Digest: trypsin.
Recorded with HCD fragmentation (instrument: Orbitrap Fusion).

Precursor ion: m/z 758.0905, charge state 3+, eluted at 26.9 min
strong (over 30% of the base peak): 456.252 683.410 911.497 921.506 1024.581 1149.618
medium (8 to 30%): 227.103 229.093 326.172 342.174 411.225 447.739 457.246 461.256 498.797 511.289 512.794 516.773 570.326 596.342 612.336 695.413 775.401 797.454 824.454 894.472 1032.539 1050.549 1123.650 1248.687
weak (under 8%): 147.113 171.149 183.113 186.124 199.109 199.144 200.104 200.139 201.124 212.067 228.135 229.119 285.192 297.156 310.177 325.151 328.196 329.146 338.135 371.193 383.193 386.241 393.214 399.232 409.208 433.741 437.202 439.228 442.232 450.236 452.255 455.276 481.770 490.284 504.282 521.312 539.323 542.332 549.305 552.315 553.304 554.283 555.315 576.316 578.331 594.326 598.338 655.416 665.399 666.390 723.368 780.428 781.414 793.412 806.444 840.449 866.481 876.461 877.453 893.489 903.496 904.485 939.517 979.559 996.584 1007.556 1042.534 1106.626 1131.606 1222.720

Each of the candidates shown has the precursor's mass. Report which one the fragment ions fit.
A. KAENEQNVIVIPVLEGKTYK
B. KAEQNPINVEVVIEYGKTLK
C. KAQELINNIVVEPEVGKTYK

C, sequence KAQELINNIVVEPEVGKTYK. Number of matched b and y ions: 6 for A, 4 for B and 25 for C.

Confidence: 0.99
Peak identities: 147.113 y1+, 310.177 y2+, 411.225 y3+, 539.323 y4+, 596.342 y5+, 695.413 y6+, 824.454 y7+, 921.506 y8+, 461.256 y8++, 1050.549 y9+, 1149.618 y10+, 1248.687 y11+, 200.139 b2+, 328.196 b3+, 457.246 b4+, 570.326 b5+, 683.410 b6+, 797.454 b7+, 399.232 b7++, 911.497 b8+, 456.252 b8++, 1024.581 b9+, 512.794 b9++, 1123.650 b10+, 1222.720 b11+, 393.214 y3-H2O+, 521.312 y4-H2O+, 578.331 y5-H2O+, 806.444 y7-H2O+, 903.496 y8-H2O+, 904.485 y8-NH3+, 452.255 y8-H2O++, 1032.539 y9-H2O+, 516.773 y9-H2O++, 1131.606 y10-H2O+, 183.113 b2-NH3+, 439.228 b4-H2O+, 552.315 b5-H2O+, 553.304 b5-NH3+, 665.399 b6-H2O+, 666.390 b6-NH3+, 780.428 b7-NH3+, 893.489 b8-H2O+, 894.472 b8-NH3+, 447.739 b8-NH3++, 1007.556 b9-NH3+, 504.282 b9-NH3++, 1106.626 b10-NH3+, 542.332 a5+, 655.416 a6+, 996.584 a9+, 171.149 internal-VV-CO, 186.124 internal-GK, 199.109 internal-EP-CO, 199.144 internal-VV, 200.104 internal-AQ, 201.124 internal-VE-CO, 227.103 internal-EP, 228.135 internal-IN, 229.093 internal-NN, 229.119 internal-VE, 285.192 internal-VGK, 326.172 internal-VEP, 329.146 internal-AQE, 371.193 internal-QEL, 383.193 internal-PEVG, 386.241 internal-VGKT, 442.232 internal-AQEL, 450.236 internal-GKTY, 511.289 internal-PEVGK, 612.336 internal-PEVGKT